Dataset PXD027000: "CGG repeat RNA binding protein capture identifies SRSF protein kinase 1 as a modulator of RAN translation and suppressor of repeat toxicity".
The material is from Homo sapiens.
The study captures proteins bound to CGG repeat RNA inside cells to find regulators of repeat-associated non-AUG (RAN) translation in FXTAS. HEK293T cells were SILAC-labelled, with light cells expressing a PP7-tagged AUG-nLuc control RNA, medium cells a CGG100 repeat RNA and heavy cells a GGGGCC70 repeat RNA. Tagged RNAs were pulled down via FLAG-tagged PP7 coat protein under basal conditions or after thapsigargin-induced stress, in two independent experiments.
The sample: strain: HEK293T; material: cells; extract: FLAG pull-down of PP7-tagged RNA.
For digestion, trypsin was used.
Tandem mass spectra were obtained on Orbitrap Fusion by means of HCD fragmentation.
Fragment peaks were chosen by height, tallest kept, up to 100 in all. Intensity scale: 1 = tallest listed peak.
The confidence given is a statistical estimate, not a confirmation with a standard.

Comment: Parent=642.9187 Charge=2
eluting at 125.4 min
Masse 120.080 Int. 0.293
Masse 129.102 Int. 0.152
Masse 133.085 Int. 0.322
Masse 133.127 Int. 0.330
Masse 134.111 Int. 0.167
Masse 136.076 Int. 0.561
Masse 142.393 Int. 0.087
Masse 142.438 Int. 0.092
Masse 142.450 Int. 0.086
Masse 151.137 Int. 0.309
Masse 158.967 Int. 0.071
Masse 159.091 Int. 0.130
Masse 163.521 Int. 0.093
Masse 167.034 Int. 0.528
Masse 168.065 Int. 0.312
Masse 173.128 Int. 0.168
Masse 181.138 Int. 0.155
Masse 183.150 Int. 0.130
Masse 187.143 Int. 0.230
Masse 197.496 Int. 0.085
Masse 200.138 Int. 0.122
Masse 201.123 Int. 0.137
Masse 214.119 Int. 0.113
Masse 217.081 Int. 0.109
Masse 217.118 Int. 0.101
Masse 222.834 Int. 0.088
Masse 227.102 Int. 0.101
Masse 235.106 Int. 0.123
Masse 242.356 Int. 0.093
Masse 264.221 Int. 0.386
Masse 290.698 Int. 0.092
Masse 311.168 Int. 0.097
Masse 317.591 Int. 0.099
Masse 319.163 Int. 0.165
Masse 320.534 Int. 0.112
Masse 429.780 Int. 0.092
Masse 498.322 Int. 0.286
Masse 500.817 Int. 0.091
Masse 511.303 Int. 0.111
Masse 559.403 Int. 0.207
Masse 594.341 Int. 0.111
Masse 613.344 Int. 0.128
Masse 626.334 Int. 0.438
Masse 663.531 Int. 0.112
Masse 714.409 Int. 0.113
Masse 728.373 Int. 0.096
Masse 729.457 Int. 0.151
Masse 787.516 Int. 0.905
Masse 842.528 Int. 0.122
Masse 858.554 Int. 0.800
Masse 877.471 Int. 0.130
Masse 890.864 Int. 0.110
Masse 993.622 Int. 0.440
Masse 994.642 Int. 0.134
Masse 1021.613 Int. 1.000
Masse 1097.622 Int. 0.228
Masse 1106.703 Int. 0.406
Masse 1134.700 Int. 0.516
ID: R(+6)ILGLLDAYLK(+4) (99%)
Elemental formula: C54[13C]6H99[2H]4N15O15
Error: +1.4 ppm
Matched intensity: 52%
Backbone bonds with an ion: 6 of 10
Protein: Elongation factor 1-gamma (EEF1G, P26641)
Location: 137-147
Species: Homo sapiens
Precursor neutral mass: 1283.823 Da
Order not shown by the fragments: R1-L5
Peak identities: y1-H2O 133.127, y1-NH3 134.111, imm(Y) 136.076, y1 151.137, internal AY 235.106, y2 264.221, b8++ 429.780, y4 498.322, b9++ 511.303, b5 559.403, y5 613.344, b7 787.516, b8 858.554, a9 993.622, b9 1021.613, a10 1106.703, b10 1134.700